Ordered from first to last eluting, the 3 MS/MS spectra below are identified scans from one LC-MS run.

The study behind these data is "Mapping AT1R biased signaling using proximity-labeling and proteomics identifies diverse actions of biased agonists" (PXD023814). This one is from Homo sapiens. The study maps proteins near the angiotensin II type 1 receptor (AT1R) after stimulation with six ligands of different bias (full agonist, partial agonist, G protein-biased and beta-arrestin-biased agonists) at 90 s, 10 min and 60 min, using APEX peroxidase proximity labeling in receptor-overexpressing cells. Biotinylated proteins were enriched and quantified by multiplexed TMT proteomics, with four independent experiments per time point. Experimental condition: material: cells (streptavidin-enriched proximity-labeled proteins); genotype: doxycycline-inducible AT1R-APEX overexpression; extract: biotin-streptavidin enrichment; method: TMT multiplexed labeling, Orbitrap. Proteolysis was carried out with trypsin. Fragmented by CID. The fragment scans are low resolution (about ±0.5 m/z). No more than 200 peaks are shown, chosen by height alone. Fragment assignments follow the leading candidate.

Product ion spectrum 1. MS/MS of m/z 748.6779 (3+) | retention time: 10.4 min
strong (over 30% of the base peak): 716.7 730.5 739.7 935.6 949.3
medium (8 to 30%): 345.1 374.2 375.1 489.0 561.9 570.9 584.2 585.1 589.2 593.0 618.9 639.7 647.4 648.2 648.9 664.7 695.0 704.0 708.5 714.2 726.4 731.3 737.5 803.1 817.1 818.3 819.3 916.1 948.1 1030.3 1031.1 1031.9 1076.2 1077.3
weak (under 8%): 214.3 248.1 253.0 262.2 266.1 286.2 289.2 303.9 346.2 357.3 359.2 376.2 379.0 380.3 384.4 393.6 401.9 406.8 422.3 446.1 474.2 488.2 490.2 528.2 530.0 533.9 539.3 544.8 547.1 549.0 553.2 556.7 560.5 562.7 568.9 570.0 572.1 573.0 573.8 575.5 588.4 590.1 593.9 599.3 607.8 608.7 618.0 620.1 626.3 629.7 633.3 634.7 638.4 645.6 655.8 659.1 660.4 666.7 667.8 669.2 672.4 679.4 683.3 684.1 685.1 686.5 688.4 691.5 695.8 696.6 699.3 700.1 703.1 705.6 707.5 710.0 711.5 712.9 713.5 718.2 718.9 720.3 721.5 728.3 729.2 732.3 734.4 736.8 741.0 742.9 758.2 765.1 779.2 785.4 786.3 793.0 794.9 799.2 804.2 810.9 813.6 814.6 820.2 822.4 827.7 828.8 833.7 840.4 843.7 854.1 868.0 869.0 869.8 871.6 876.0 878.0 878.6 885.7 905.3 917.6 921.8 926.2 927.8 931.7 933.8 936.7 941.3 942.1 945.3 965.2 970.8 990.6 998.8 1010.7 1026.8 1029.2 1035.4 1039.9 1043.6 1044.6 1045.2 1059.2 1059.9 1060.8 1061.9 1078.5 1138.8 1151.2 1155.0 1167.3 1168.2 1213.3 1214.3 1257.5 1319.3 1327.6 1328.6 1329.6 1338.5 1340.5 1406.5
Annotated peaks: 618.9 = y5, 374.2 = y6++, 949.3 = y8, 1077.3 = y9, 664.7 = y11++, 345.1 = b1, 474.2 = b2, 803.1 = b5, 916.1 = b6, 1030.3 = b7, 584.2 = b8++, 648.2 = b9++, 714.2 = b10++, 935.6 = b14++, 639.7 = b9-NH3++ or b9-H2O++, 620.1 = y5 iso1, 804.2 = b5 iso1, 1078.5 = y9 iso1
Leading candidate: [TMT6plex]-DENQSINHQMAQEDAQ[Deamidated]R
Confidence: 0.85
Also possible: [TMT6plex]-DENQSINHQMAQ[Deamidated]EDAQR [0.05]
Mass error: +1.9 ppm
From protein: Annexin A7 (ANXA7, P20073)
Location: 332-348
Residues the ladder does not order: N3-S5, E13-D14, A15-R17

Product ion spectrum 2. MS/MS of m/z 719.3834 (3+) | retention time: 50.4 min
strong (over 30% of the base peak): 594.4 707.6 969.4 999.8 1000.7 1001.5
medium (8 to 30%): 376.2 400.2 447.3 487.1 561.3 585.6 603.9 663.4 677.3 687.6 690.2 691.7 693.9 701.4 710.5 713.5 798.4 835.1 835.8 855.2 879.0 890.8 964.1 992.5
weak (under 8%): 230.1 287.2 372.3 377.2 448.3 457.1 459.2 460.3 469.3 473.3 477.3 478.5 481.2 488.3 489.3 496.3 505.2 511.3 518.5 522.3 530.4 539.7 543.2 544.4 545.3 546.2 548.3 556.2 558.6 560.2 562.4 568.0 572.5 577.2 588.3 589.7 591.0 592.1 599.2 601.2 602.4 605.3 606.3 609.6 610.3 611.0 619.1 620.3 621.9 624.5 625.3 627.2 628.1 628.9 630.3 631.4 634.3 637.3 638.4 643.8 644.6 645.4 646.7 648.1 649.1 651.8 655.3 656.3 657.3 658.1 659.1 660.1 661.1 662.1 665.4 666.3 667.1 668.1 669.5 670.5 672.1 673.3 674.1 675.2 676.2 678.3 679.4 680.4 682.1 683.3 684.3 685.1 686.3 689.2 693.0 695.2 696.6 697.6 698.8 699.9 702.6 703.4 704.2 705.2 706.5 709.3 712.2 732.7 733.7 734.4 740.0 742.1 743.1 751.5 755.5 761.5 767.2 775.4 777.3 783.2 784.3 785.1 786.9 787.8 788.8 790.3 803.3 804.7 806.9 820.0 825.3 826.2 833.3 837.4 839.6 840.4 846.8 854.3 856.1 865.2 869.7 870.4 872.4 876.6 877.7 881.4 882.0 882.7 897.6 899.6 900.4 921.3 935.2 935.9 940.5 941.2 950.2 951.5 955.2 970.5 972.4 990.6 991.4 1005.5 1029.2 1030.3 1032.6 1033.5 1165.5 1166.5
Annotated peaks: 376.2 = y1, 447.3 = y2, 561.3 = y3, 690.2 = y4, 803.3 = y5, 1165.5 = y8, 687.6 = y10++, 835.8 = y13++, 879.0 = y14++, 287.2 = b1, 400.2 = b2, 487.1 = b3, 655.3 = b5, 991.4 = b8, 603.9 = b10++, 677.3 = b11++, 798.4 = b13++, 855.2 = b14++, 890.8 = b15++, 713.5 = p-H2O+++, 377.2 = y1 iso1, 448.3 = y2 iso1, 562.4 = y3 iso1, 656.3 = b5 iso1, 1166.5 = y8 iso1
Leading candidate: [TMT6plex]-GLSPAQADSQFLENAK[TMT6plex] plus a sodium ion in place of a proton (+21.982 Da), site not determined
Confidence: 0.90
From protein: Band 4.1-like protein 2 (EPB41L2, O43491)
Location: 384-399

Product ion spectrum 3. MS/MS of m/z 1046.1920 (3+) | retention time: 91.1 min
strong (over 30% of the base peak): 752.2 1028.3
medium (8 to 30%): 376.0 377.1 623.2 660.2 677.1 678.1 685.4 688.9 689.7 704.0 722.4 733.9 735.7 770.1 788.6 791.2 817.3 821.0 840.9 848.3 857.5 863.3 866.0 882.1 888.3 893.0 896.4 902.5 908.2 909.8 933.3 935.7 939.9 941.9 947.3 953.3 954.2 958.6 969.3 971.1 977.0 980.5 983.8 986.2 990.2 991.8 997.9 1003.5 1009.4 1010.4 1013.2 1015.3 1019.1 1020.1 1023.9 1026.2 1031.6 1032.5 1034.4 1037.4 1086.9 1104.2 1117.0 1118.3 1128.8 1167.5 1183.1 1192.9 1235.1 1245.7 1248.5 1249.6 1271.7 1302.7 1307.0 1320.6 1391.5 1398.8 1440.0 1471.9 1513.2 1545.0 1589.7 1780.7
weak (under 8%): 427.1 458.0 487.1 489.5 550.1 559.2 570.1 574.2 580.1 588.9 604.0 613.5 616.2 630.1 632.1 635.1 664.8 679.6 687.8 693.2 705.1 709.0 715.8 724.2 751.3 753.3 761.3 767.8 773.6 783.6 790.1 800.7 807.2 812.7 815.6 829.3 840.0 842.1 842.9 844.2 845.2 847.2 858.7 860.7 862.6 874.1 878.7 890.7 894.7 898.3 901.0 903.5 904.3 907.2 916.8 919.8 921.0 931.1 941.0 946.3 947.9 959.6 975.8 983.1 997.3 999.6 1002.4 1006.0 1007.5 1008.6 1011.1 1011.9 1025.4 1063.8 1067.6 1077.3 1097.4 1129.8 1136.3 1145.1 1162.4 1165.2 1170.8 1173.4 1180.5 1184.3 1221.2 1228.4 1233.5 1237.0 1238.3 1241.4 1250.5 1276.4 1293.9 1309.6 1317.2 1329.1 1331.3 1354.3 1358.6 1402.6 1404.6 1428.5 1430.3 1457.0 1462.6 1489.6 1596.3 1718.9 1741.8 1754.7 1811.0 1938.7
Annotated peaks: 489.5 = y2, 817.3 = y12++, 941.9 = y14++, 1118.3 = y17++, 1167.5 = y18++, 574.2 = b3, 752.2 = b11++, 821.0 = b12++, 908.2 = b14++, 1009.4 = b16++, 857.5 = y5-H2O
Leading candidate: [TMT6plex]-NMVDLVNTHHLHSSSDDEDDRLK[TMT6plex] at M+1
Confidence: 0.98
From protein: Serine/threonine-protein phosphatase 6 regulatory subunit 1 (PPP6R1, Q9UPN7)
Location: 517-539
Residues the ladder does not order: N1-V3, D4-L5, N7-H9, H10-L11, S15-D16, D17-R21, L22-K23